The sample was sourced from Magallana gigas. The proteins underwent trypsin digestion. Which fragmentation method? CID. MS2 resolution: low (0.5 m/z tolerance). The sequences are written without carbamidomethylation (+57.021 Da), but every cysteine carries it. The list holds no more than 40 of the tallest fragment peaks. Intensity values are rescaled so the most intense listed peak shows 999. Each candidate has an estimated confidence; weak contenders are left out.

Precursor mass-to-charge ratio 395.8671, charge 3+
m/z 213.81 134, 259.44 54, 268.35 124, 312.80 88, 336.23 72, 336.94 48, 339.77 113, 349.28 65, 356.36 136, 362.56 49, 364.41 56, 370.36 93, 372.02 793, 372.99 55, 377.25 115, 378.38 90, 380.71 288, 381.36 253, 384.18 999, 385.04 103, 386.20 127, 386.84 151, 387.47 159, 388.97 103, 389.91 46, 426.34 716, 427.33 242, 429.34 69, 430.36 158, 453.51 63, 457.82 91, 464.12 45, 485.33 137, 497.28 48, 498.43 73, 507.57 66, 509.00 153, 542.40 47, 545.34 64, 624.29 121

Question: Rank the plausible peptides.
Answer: TAEAAASSAPPGR
Confidence in the match: 0.99

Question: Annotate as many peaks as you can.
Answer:
y8 2+: 372.02
y4: 426.34
b9 2+: 380.71
y4 iso1: 427.33
b10 2+: 429.34

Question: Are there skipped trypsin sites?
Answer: No missed sites.

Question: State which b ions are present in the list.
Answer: b9 and b10.

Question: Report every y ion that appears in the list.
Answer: y4 and y8.

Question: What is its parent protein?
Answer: ATP synthase subunit beta (A0A8W8M9U1), residues 48 to 60; the same sequence is also encoded elsewhere (other genes: 2).